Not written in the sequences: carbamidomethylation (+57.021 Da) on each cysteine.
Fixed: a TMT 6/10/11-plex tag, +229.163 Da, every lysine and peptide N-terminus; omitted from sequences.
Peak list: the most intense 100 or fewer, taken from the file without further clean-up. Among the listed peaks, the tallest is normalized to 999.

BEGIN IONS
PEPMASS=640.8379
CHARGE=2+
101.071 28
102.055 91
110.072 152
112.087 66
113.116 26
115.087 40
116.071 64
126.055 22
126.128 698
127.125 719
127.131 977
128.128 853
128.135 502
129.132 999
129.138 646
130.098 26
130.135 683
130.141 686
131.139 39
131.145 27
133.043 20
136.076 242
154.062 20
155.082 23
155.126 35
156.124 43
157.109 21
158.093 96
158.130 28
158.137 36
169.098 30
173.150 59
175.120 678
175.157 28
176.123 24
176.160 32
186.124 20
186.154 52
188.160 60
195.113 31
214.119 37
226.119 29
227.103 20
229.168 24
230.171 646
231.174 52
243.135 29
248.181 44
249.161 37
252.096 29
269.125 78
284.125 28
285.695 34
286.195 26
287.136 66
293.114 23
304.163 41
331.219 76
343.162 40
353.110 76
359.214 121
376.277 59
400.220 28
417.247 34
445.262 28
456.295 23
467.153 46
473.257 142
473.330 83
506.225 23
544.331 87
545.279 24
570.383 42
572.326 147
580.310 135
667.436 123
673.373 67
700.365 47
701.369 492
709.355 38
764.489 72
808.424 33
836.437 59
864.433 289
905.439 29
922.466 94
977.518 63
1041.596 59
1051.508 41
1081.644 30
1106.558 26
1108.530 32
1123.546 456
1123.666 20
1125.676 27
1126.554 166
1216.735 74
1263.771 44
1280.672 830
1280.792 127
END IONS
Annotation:
175.12,y1 +R
304.16,y2 +E
417.25,y3 +I
580.31,y4 +Y
709.36,y5 +E
808.42,y6 +V
922.47,y7 +N
359.21,b1 +E
473.26,b2 +N
572.33,b3 +V
701.37,b4 +E
864.43,b5 +Y
977.52,b6 +I
1106.56,b7 +E
157.11,y1-H2O
158.09,y1-NH3
287.14,y2-NH3
400.22,y3-NH3
905.44,y7-NH3
331.22,a1
445.26,a2
544.33,a3
673.37,a4
836.44,a5
1280.67,parent
343.16,int. NVE
506.23,int. NVEY
102.06,imm(E)
112.09,imm(R-NH3)
136.08,imm(Y)
230.17,whole tag
126.13,tag reporter
127.13,tag reporter
127.13,tag reporter
128.13,tag reporter
128.14,tag reporter
129.13,tag reporter
129.14,tag reporter
130.14,tag reporter
130.14,tag reporter
131.14,tag reporter
131.15,tag reporter
176.12,y1 M+1
231.17,whole tag M+1
Plausible peptides: {"ENVEYIER": "secure"}
Modified residues: only the fixed ones; Mass error: +0.1 ppm; Matched intensity: 80%; Bonds covered: 7 of 7; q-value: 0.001; Source protein: Zinc finger Ran-binding domain-containing protein 2 (ZRANB2, O95218)

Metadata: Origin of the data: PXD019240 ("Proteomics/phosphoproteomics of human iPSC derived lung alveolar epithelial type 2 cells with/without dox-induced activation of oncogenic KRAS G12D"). organism=Homo sapiens. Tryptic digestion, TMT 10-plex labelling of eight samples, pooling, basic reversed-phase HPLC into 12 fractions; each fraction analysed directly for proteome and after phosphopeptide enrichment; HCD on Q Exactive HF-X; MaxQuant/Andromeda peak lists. Sample details: strain: iPSC line with NKX2-1 GFP and SFTPC tdTomato reporters; material: iPSC-derived alveolar epithelial type 2 cells; genotype: doxycycline-inducible KRAS G12D in AAVS1; extract: whole proteome; tmt mix: doxycycline vs vehicle. The protease used was trypsin. Instrument of acquisition: Q Exactive HF-X. The peak lists were processed by MaxQuant, which moves fragments of known charge to their 1+ m/z.